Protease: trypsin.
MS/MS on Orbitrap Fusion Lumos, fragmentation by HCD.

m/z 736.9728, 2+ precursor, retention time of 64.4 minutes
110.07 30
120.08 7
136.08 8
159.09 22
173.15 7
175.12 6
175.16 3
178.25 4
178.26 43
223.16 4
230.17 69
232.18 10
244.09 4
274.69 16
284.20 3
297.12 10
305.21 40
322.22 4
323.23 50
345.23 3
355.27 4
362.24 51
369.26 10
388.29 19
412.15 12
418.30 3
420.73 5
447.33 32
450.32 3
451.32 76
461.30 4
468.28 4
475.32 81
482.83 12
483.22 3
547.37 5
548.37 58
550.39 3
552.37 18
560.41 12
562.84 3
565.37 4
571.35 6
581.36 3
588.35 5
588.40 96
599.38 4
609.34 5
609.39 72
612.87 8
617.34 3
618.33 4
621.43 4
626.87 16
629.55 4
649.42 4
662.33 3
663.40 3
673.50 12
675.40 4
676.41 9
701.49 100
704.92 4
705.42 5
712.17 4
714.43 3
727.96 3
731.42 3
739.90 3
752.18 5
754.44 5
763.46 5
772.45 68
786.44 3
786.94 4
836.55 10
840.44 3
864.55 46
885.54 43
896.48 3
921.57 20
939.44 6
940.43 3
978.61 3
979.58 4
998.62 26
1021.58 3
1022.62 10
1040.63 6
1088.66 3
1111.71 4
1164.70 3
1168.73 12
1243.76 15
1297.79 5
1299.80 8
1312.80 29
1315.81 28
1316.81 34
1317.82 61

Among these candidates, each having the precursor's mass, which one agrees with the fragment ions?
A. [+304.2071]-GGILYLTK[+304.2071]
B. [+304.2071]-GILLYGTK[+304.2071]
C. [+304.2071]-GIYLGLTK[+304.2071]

Choice B, [+304.2071]-GILLYGTK[+304.2071]. For the b and y ions, the match counts are 6 for A, 14 for B and 8 for C.

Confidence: almost certain, 99%
Peak labels: [(701.49, "b(4)"), (588.40, "b(3)"), (475.32, "b(2)"), (451.32, "y(1)"), (609.39, "y(3)"), (772.45, "y(4)"), (362.24, "b(1)"), (864.55, "b(5)"), (885.54, "y(5)"), (305.21, "cleaved tag"), (447.33, "a(2)"), (998.62, "y(6)"), (921.57, "b(6)"), (552.37, "y(2)"), (560.41, "a(3)"), (673.50, "a(4)"), (836.55, "a(5)"), (1022.62, "b(7)"), (136.08, "imm Y"), (754.44, "y(4)-H2O"), (1111.71, "y(7)"), (727.96, "precursor-H2O(2+)")]